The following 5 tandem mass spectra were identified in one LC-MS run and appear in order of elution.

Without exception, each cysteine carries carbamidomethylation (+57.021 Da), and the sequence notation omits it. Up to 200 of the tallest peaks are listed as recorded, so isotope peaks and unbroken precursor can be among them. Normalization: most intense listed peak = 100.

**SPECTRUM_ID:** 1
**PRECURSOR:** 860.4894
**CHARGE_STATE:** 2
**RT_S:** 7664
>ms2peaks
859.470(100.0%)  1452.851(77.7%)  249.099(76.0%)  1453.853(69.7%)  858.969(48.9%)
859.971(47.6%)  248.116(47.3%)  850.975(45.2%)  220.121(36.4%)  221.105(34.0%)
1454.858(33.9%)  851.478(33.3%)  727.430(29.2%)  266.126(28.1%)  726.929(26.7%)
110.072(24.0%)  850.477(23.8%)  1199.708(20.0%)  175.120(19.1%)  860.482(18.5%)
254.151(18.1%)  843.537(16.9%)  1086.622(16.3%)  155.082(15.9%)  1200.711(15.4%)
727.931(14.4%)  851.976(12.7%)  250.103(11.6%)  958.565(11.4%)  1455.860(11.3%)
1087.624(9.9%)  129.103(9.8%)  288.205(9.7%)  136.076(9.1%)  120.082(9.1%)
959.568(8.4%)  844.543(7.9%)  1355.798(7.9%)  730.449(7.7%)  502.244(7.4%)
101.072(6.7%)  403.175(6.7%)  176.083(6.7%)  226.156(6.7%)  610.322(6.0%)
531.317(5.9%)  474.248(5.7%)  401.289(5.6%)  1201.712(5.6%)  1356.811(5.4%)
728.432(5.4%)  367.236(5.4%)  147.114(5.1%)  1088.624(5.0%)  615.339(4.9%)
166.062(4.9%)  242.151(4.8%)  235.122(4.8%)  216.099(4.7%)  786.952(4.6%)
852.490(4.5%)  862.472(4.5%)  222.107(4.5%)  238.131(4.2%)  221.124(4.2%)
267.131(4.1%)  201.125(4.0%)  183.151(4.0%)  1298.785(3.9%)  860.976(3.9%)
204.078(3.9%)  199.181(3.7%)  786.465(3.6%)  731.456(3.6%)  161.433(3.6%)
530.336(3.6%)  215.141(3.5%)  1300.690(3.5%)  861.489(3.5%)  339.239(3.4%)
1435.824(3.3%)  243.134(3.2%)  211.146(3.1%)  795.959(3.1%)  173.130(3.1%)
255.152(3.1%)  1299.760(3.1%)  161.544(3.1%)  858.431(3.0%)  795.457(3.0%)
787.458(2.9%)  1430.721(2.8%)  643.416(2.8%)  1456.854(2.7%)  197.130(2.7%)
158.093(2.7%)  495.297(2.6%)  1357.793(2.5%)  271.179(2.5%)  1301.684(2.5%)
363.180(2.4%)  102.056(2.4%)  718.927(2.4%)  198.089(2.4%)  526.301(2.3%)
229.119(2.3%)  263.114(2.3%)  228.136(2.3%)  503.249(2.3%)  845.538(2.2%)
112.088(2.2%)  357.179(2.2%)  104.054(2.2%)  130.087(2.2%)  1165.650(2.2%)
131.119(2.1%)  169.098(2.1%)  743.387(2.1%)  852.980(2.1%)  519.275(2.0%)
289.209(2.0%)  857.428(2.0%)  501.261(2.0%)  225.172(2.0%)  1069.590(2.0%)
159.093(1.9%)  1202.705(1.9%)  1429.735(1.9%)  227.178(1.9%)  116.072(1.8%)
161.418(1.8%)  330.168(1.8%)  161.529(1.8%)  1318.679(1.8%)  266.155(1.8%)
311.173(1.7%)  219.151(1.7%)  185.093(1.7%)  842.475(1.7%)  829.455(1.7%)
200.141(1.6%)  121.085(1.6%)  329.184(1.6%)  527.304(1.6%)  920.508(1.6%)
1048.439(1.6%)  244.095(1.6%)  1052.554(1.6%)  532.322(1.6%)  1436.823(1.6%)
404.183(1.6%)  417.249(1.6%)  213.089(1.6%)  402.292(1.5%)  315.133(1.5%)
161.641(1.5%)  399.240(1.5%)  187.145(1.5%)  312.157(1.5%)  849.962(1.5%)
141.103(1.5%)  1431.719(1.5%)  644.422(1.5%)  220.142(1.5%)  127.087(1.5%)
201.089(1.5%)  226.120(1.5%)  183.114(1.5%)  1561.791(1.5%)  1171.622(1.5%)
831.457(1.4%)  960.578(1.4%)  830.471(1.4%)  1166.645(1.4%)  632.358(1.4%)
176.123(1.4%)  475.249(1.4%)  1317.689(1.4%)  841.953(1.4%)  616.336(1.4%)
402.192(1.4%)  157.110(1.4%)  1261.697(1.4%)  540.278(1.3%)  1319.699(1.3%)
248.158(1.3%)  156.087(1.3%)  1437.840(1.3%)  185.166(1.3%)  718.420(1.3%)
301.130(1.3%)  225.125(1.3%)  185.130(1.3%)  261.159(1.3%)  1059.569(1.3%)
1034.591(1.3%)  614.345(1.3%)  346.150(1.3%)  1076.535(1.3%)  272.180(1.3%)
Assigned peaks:
- y1, 175.120
- y2, 288.205
- y3, 401.289
- y4, 530.336
- y5, 643.416
- y6, 730.449
- y7, 843.537
- y8, 958.565
- y9, 1086.622
- y10, 1199.708
- y11, 1298.785
- y12, 1355.798
- y13, 1452.851
- y13++, 726.929
- y14++, 795.457
- b2, 266.126
- b3, 363.180
- b5, 519.275
- b6, 632.358
- b12, 1317.689
- y1-H2O, 157.110
- y1-NH3, 158.093
- y2-NH3, 271.179
- y9-NH3, 1069.590
- y13-NH3, 1435.824
- y13-NH3++, 718.420
- y14-NH3++, 786.952
- b2-H2O, 248.116
- b2-NH3, 249.099
- b3-NH3, 346.150
- b4-H2O, 402.192
- b4-NH3, 403.175
- b5-H2O, 501.261
- b5-NH3, 502.244
- b6-H2O, 614.345
- b7-NH3, 743.387
- b8-H2O, 857.428
- b11-NH3, 1171.622
- a1, 101.072
- a2, 238.131
- prec-H2O++, 850.477
- prec-NH3++, 850.975
- int PG-CO, 127.087
- int PG, 155.082
- int LS-CO, 173.130
- int LS-H2O, 183.114
- int IL-CO, 199.181
- int LS, 201.125
- int LE-CO, 215.141
- int QD-CO, 216.099
- int LE-H2O, 225.125
- int IL, 227.178
- int DL, 229.119
- int HP, 235.122
- int LQ, 242.151
- int LE, 243.134
- int QD, 244.095
- int PGV, 254.151
- int SLE-H2O, 312.157
- int SLE, 330.168
- int LQD, 357.179
- int PGVL, 367.236
- int PGVLQ, 495.297
- int PGVLQD, 610.322
- Imm-E, 102.056
- Imm-H, 110.072
- Imm-R-NH3, 112.088
- int PG iso1, 156.087
- y1 iso1, 176.123
- b2-NH3 iso1, 250.103
- int PGV iso1, 255.152
- b2 iso1, 267.131
- y2 iso1, 289.209
- y3 iso1, 402.292
- b5-NH3 iso1, 503.249
- y5 iso1, 644.422
- y13-NH3++ iso1, 718.927
- y13++ iso1, 727.430
- y13++ iso2, 727.931
- y13++ iso3, 728.432
- y6 iso1, 731.456
- y14-NH3++ iso1, 787.458
- y14++ iso1, 795.959
- y7 iso1, 844.543
- prec-NH3++ iso1, 851.478
- prec-NH3++ iso2, 851.976
- b8-H2O iso1, 858.431
- y8 iso1, 959.568
- y8 iso2, 960.578
- y9 iso1, 1087.624
- y9 iso2, 1088.624
- y10 iso1, 1200.711
- y10 iso2, 1201.712
- y10 iso3, 1202.705
- y12 iso1, 1356.811
- y13-NH3 iso1, 1436.823
- y13 iso1, 1453.853
- y13 iso2, 1454.858
- y13 iso3, 1455.860
Match: QHPGVLQDLSLEILR via the M+2 peak
Confidence: confident

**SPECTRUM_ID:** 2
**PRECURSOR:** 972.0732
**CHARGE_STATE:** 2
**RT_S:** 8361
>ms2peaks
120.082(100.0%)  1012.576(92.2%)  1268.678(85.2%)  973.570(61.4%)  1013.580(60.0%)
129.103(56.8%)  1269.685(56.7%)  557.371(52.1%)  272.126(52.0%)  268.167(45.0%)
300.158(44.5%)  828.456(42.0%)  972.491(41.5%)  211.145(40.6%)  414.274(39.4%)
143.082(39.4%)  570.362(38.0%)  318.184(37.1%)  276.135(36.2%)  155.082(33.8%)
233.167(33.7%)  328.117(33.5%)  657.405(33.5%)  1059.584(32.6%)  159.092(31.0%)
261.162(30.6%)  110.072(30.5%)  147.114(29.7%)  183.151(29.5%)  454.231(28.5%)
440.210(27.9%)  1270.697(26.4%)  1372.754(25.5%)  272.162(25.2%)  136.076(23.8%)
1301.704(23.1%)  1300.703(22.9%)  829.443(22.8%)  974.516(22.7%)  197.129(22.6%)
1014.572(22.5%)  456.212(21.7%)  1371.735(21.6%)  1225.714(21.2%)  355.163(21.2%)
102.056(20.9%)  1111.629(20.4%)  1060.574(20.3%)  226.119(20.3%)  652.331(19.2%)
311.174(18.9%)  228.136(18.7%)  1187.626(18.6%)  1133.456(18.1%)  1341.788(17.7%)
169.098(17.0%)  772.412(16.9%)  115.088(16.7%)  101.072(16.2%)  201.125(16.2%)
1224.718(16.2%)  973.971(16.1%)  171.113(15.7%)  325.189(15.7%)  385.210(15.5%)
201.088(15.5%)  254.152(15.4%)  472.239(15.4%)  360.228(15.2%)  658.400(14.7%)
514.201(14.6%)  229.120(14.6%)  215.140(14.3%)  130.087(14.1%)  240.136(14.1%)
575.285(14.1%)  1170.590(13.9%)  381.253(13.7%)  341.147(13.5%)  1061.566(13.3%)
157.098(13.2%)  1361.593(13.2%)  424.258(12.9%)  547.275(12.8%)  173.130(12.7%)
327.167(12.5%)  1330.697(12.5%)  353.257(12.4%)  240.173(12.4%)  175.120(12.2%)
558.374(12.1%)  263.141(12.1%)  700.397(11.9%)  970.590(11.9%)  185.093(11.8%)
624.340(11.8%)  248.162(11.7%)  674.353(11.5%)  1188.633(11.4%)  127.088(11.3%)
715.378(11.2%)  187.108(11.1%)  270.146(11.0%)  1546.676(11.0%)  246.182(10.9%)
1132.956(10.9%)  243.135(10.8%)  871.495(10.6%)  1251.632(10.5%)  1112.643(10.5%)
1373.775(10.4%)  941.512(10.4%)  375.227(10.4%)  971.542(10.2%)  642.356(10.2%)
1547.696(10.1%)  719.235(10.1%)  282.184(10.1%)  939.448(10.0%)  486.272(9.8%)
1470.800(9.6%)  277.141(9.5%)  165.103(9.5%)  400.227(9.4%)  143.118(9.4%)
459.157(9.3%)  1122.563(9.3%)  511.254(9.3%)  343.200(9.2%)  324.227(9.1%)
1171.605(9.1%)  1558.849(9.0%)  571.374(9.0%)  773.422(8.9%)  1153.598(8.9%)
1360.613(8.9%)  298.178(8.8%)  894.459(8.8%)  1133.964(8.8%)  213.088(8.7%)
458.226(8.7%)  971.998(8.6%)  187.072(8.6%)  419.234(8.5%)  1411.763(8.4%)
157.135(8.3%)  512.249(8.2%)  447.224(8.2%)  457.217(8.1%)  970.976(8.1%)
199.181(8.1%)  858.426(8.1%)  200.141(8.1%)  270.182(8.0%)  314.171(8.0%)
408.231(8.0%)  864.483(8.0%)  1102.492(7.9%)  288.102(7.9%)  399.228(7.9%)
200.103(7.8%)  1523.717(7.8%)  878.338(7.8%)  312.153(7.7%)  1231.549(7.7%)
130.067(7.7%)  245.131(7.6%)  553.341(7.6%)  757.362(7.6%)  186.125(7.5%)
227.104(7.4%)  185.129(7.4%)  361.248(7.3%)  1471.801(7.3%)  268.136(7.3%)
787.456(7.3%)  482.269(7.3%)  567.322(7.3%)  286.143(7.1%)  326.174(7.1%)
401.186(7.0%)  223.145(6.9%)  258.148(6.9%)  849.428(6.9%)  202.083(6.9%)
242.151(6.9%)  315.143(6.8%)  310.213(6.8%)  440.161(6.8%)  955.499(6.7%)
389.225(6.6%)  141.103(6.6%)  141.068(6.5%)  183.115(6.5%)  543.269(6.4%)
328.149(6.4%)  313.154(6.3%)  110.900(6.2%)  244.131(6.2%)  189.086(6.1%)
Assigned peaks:
- y1, 147.114
- y2, 248.162
- y3, 361.248
- y5, 557.371
- y7, 787.456
- y9, 1012.576
- y11, 1224.718
- b2, 261.162
- b3, 318.184
- y1-H2O, 129.103
- y1-NH3, 130.087
- a2, 233.167
- Imm-Q, 101.072
- Imm-E, 102.056
- Imm-F, 120.082
- y5 iso1, 558.374
- y9 iso1, 1013.580
- y11 iso1, 1225.714
Match: FLGLTSVLVPQTEPVITK via the M+1 peak
Confidence: probable

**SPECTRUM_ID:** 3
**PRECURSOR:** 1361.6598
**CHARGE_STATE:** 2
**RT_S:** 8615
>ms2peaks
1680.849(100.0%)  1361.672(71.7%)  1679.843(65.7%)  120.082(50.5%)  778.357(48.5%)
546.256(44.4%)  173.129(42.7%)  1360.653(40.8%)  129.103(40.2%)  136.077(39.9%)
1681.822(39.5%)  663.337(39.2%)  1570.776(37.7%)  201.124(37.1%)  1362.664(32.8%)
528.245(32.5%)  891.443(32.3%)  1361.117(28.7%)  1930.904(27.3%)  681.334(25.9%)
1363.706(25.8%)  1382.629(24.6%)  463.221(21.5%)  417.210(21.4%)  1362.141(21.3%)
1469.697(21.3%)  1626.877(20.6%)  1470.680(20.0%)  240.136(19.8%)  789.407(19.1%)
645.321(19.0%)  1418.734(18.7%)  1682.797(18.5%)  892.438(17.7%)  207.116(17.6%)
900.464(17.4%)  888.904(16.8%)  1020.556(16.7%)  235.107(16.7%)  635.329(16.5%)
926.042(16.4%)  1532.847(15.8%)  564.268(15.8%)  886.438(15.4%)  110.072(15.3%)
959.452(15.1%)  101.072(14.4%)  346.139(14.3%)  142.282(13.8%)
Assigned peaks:
- y7, 778.357
- y8, 891.443
- y13, 1469.697
- y15, 1679.843
- b2, 201.124
- b5, 564.268
- b6, 663.337
- y1-H2O, 129.103
- b5-H2O, 546.256
- b6-H2O, 645.321
- a2, 173.129
- int VESF, 463.221
- Imm-F, 120.082
- Imm-Y, 136.077
- y8 iso1, 892.438
- y15 iso1, 1680.849
Match: TVESFVESYPISNMFVIDGEKDSK via the M+1 peak
Confidence: probable

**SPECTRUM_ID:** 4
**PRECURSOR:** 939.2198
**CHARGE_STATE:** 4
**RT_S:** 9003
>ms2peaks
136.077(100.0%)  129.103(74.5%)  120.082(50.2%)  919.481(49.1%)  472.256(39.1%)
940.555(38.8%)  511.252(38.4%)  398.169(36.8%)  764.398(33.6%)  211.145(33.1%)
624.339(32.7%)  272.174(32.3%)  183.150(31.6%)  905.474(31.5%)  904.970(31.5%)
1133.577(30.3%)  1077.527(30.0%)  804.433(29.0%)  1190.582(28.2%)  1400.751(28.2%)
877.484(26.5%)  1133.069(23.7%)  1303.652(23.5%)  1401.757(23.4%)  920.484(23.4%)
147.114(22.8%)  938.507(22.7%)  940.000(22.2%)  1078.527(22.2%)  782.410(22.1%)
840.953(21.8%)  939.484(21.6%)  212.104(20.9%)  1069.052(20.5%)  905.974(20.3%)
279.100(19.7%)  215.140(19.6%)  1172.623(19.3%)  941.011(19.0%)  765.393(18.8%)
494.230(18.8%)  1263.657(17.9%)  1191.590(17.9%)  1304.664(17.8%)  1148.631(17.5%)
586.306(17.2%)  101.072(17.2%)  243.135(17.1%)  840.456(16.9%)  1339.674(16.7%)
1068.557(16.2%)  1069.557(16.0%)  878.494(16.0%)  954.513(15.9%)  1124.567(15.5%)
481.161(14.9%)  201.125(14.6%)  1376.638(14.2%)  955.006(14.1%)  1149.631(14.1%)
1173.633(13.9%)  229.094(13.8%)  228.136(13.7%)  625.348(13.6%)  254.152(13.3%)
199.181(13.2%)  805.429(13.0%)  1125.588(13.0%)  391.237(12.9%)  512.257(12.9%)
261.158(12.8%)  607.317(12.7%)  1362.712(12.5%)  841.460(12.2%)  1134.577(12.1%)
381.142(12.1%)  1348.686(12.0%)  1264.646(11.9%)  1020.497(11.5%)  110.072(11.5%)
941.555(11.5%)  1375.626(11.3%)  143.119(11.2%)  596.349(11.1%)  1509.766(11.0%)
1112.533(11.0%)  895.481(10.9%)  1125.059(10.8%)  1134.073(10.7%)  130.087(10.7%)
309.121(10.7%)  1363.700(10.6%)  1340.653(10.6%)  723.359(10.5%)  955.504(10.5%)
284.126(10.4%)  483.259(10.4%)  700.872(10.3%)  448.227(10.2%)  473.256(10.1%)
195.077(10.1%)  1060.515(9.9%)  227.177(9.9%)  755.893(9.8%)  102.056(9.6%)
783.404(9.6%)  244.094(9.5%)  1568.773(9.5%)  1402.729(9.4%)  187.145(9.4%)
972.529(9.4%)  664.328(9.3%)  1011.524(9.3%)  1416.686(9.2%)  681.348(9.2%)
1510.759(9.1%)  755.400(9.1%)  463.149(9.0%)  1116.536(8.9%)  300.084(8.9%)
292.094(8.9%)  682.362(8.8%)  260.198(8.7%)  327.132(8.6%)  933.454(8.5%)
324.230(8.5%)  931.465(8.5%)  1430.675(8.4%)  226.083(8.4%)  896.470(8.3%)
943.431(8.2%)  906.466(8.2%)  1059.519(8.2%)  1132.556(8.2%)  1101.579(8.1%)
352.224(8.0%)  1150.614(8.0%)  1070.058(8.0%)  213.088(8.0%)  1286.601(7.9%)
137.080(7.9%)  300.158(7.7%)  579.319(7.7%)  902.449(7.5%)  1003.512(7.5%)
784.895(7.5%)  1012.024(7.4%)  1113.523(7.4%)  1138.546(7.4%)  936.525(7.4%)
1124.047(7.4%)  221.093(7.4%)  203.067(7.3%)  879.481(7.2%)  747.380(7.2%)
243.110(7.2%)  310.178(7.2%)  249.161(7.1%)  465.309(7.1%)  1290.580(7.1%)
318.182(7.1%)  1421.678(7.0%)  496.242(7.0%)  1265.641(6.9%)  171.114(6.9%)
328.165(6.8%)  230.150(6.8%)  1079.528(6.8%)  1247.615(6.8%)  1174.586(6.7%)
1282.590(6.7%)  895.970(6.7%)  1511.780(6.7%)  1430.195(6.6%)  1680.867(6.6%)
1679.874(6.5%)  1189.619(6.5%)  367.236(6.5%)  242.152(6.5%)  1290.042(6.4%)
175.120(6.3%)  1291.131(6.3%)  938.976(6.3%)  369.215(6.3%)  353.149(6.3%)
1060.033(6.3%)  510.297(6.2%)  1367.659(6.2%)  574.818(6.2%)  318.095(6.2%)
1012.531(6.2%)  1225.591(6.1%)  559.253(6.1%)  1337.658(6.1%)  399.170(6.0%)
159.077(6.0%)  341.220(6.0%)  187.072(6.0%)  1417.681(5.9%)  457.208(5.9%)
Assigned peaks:
- y1, 147.114
- y2, 261.158
- y4, 472.256
- y5, 586.306
- y6, 723.359
- y8, 919.481
- y10, 1148.631
- y10++, 574.818
- y11, 1263.657
- y12, 1362.712
- y13, 1509.766
- y13++, 755.400
- y15, 1679.874
- y15++, 840.456
- y16++, 904.970
- y17++, 954.513
- y18++, 1011.524
- y19++, 1068.557
- y20++, 1133.069
- y21++, 1189.619
- b2, 212.104
- b3, 327.132
- b4, 398.169
- b5, 511.252
- b6, 624.339
- b7, 681.348
- b8, 782.410
- b9, 895.481
- b13, 1375.626
- y1-H2O, 129.103
- y1-NH3, 130.087
- y8-NH3, 902.449
- y16-H2O++, 895.970
- y16-NH3++, 896.470
- y19-H2O++, 1059.519
- y20-H2O++, 1124.047
- y20-NH3++, 1124.567
- b2-NH3, 195.077
- b3-H2O, 309.121
- b4-NH3, 381.142
- b5-NH3, 494.230
- b6-NH3, 607.317
- b7-NH3, 664.328
- b8-H2O, 764.398
- b9-H2O, 877.484
- a5, 483.259
- prec++++, 938.976
- int LG-CO, 143.119
- int GT, 159.077
- int LG, 171.114
- int DA, 187.072
- int TI-CO, 187.145
- int LL-CO, 199.181
- int DS, 203.067
- int PD, 213.088
- int TI, 215.140
- int EN-H2O, 226.083
- int LL, 227.177
- int NN, 229.094
- int TK, 230.150
- int IE, 243.135
- int EN, 244.094
- int YD, 279.100
- int PDA, 284.126
- int DSD-H2O, 300.084
- int DAL, 300.158
- int DSD, 318.095
- int GLF, 318.182
- int NNV, 328.165
- int ENNV, 457.208
- int YDSD, 481.161
- int PDALL, 510.297
- Imm-E, 102.056
- Imm-H, 110.072
- Imm-F, 120.082
- Imm-Y, 136.077
- Imm-Y iso1, 137.080
- b4 iso1, 399.170
- y4 iso1, 473.256
- b5 iso1, 512.257
- b6 iso1, 625.348
- y15++ iso1, 840.953
- y15++ iso2, 841.460
- b9-H2O iso1, 878.494
- y16++ iso1, 905.474
- y16++ iso2, 905.974
- y8 iso1, 920.484
- y18++ iso1, 1012.024
- y18++ iso2, 1012.531
- y19++ iso1, 1069.052
- y19++ iso2, 1069.557
- y19++ iso3, 1070.058
- y20-NH3++ iso1, 1125.059
- y20++ iso1, 1133.577
- y20++ iso2, 1134.073
- y20++ iso3, 1134.577
- y10 iso1, 1149.631
- b13 iso1, 1376.638
- y13 iso1, 1510.759
- y15 iso1, 1680.867
Match: NPDALLGTIYDSDIENNVEGLFVDTKPVHNPNNK via the M+1 peak
Confidence: confident

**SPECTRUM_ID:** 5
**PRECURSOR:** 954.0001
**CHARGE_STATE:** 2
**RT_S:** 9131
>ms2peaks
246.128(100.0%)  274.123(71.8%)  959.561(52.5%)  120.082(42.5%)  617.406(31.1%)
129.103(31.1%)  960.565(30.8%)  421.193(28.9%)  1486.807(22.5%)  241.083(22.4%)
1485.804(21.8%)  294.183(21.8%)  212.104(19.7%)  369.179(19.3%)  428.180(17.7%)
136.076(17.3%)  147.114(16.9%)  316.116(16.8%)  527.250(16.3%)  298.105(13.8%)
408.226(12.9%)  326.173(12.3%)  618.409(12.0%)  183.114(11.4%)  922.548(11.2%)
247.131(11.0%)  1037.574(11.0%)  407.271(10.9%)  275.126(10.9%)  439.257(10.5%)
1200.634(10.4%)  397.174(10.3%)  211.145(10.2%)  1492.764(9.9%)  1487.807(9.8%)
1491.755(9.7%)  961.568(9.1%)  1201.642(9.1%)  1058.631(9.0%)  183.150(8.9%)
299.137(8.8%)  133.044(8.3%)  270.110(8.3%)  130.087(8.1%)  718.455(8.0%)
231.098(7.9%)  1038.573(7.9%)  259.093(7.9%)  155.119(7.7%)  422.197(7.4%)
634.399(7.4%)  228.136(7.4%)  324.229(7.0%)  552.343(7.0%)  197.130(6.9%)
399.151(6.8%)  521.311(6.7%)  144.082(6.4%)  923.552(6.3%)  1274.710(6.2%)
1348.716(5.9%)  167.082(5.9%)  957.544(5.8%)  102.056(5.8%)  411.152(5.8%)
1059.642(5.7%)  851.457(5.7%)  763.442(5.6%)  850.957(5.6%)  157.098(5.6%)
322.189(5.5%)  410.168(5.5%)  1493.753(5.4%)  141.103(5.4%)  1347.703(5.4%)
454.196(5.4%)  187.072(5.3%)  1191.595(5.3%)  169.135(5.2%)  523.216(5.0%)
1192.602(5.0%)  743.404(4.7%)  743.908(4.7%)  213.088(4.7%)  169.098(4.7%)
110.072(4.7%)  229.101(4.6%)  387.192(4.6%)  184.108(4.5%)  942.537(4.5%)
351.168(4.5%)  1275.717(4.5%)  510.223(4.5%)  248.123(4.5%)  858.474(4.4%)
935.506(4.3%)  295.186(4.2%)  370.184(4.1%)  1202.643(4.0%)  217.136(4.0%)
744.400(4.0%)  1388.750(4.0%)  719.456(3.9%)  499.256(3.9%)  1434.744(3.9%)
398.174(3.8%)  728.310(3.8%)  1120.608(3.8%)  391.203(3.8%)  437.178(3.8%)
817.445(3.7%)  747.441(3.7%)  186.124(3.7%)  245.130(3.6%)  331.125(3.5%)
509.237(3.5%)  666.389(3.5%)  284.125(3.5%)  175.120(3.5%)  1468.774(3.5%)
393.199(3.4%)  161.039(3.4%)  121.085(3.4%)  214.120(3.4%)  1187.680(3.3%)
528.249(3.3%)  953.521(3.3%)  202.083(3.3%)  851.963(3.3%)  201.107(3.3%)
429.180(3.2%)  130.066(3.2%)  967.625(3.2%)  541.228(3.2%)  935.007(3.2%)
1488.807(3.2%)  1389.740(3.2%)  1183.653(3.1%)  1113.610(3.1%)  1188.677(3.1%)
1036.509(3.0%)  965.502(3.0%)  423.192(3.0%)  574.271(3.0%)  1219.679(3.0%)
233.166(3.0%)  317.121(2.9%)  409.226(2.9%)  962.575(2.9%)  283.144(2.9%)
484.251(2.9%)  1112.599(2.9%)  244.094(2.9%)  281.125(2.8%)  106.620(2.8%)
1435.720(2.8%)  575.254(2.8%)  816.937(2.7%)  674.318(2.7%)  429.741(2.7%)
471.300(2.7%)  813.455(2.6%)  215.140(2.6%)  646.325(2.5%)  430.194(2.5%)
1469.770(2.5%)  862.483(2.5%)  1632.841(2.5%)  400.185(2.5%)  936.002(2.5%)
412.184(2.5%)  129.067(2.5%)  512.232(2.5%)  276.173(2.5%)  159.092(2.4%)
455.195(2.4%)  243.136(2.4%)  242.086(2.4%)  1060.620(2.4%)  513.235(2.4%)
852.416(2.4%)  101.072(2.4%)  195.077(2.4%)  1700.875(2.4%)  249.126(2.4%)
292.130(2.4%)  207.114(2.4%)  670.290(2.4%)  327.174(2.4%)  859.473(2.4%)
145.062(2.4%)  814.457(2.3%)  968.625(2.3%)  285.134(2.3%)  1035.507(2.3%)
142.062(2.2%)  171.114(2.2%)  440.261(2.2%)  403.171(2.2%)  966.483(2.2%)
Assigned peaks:
- y1, 147.114
- y2, 294.183
- y3, 408.226
- y4, 521.311
- y5, 634.399
- y6, 763.442
- y8, 959.561
- y9, 1058.631
- y10, 1187.680
- y11, 1274.710
- y12, 1388.750
- y13, 1485.804
- y13++, 743.404
- y14++, 816.937
- b2, 274.123
- b3, 421.193
- y1-H2O, 129.103
- y1-NH3, 130.087
- y2-H2O, 276.173
- y3-NH3, 391.203
- y8-NH3, 942.537
- y13-NH3, 1468.774
- a1, 133.044
- a2, 246.128
- a3, 393.199
- int VP-CO, 169.135
- int PN-CO, 184.108
- int VP, 197.130
- int NS, 202.083
- int PN, 212.104
- int EL-CO, 215.140
- int FP-CO, 217.136
- int LN, 228.136
- int EL, 243.136
- int FP, 245.130
- int PNS-H2O, 281.125
- int PNS, 299.137
- int EVP, 326.173
- int NSE, 331.125
- int PNSE, 428.180
- int NSEV, 430.194
- int PVEL, 439.257
- int PNSEV, 527.250
- int PVELL, 552.343
- int PVELLN, 666.389
- Imm-E, 102.056
- Imm-F, 120.082
- Imm-F iso1, 121.085
- a2 iso1, 247.131
- b2 iso1, 275.126
- y2 iso1, 295.186
- int EVP iso1, 327.174
- y3 iso1, 409.226
- b3 iso1, 422.197
- int PNSE iso1, 429.180
- int PVEL iso1, 440.261
- int PNSEV iso1, 528.249
- y13++ iso1, 743.908
- y14++ iso1, 817.445
- y8 iso1, 960.565
- y8 iso2, 961.568
- y8 iso3, 962.575
- y9 iso1, 1059.642
- y10 iso1, 1188.677
- y11 iso1, 1275.717
- y13-NH3 iso1, 1469.770
- y13 iso1, 1486.807
- y13 iso2, 1487.807
- y13 iso3, 1488.807
Match: CLFPNSEVPVELLNFK via the M+1 peak
Confidence: confident

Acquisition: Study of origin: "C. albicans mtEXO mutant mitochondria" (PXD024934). Organism(s): Candida albicans. Digestion protease: trypsin. The spectra come from LTQ Orbitrap Elite, and fragmentation was by HCD.